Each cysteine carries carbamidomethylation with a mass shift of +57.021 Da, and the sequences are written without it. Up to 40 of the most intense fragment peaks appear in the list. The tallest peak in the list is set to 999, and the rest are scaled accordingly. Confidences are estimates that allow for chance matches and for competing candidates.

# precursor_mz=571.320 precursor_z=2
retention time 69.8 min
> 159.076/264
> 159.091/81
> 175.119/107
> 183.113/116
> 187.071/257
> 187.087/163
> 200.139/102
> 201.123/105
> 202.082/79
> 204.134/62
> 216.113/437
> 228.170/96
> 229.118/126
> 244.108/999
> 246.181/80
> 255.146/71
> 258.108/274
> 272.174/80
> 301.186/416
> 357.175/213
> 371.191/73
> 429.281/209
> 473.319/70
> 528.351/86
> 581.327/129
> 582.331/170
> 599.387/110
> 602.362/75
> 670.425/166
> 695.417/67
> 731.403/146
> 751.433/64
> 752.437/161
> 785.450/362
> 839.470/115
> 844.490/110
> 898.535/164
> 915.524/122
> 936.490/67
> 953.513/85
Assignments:
204.134 → y_2 +GK
301.186 → y_3 +P
429.281 → y_4 +K
528.351 → y_5 +V
599.387 → y_6 +A
670.425 → y_7 +A
785.450 → y_8 +D
898.535 → y_9 +I
244.108 → b_2 +GW
216.113 → a_2
159.076 → internal-DA-CO
187.071 → internal-DA
201.123 → internal-ID-CO
228.170 → internal-VK
229.118 → internal-ID
258.108 → internal-DAA
357.175 → internal-DAAV
371.191 → internal-IDAA
159.091 → immonium W
Leading candidate: GWIDAAVKPGK
Confidence in the match: firm, 99%
Modifications: none | Calculated monoisotopic mass: 1140.6291 Da | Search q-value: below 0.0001 | Source protein: Oligoendopeptidase F (pepF, Q5LTK1) | Residues: 355-365 | Organism: Ruegeria pomeroyi
Looks chimeric with: QVGVTGQQAIEEGLRK, 3+, precursor 571.65. Ions: y_4 473.319, y_5 602.362, y_6 731.403, y_7 844.490, y_8 915.524

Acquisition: Organisms in this study: Alteromonas macleodii and Ruegeria pomeroyi DSS-3. Conditions of this sample: strain: DSS-3; material: cells; medium: acetate. Protease for the digest: trypsin. Data were collected on Orbitrap Fusion.